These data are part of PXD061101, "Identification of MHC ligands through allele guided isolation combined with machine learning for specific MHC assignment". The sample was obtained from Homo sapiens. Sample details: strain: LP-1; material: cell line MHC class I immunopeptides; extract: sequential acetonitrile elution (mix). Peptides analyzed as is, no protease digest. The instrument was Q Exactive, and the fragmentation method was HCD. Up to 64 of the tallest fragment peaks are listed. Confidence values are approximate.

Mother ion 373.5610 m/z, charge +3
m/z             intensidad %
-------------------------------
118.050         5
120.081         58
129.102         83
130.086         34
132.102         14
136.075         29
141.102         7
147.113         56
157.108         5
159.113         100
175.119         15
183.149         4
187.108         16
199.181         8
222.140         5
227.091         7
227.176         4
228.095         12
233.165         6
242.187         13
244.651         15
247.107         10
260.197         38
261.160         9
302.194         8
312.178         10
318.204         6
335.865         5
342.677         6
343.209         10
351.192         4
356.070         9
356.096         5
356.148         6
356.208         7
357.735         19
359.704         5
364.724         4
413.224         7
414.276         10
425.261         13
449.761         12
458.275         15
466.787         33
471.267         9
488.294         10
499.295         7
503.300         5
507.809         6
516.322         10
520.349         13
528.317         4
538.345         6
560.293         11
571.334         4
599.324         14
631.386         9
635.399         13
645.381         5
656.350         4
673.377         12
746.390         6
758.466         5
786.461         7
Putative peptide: SVRQQFLLK
Est. probability: 99%
PTMs: none
Formula: C51H87N15O13
Mass error: +0.4 ppm
Intensity explained: 63%
Bond coverage: 8 of 8
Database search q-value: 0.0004
Species: Homo sapiens
Observed mass: 1117.661 Da
Order not shown by the fragments: none
Peak identities: {"120.081": "F immonium", "129.102": "y(1)-H2O+", "130.086": "y(1)-NH3+", "147.113": "y(1)+", "159.113": "a(2)+", "187.108": "b(2)+", "199.181": "internal LL-CO", "227.176": "internal LL", "233.165": "internal FL-CO", "242.187": "y(2)-H2O+", "260.197": "y(2)+", "261.160": "internal FL", "343.209": "b(3)+", "413.224": "internal RQQ", "458.275": "y(7)-NH3++", "466.787": "y(7)++", "471.267": "b(4)+", "507.809": "y(8)-NH3++", "516.322": "y(8)++", "520.349": "y(4)+", "560.293": "internal RQQF", "571.334": "a(5)+", "599.324": "b(5)+", "631.386": "y(5)-NH3+", "746.390": "b(6)+"}